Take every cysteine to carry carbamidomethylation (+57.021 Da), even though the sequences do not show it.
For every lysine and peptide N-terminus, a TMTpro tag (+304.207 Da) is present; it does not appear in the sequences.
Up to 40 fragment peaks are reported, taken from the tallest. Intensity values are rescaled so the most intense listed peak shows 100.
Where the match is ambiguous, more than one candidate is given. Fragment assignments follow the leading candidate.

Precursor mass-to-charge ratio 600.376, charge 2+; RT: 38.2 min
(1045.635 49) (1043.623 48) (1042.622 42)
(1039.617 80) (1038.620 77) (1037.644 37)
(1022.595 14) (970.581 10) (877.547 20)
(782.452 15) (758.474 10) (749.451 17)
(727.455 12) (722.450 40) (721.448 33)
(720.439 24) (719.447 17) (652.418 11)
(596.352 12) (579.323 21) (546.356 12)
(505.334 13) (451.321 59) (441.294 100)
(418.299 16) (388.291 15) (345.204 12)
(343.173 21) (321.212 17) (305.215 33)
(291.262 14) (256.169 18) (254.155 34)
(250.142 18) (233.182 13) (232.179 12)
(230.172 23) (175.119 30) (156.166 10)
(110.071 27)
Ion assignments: 175.119 (y1) | 596.352 (y6) | 782.452 (y8) | 418.299 (b1) | 505.334 (b2) | 758.474 (b5) | 579.323 (y6-NH3) | 305.215 (intact tag)
Assignment: ISVPGPAVR
Certainty: 90%
Mods: only the fixed ones; Calculated mass: 1198.7358 Da; Bonds covered: 5 of 8; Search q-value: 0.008; Organism: Homo sapiens

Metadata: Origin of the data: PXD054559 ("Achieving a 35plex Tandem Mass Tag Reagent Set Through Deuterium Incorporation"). The sample analysed here came from Homo sapiens. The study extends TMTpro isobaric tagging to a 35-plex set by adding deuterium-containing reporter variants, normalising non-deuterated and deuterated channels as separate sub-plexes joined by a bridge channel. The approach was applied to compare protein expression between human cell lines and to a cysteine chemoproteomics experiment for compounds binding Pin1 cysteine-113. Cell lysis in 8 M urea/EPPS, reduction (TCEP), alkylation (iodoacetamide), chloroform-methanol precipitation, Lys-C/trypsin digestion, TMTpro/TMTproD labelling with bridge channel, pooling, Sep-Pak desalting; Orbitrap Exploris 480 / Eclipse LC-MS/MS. Conditions of this sample: material: cells. Enzyme used for proteolysis: trypsin. The data were collected using HCD fragmentation.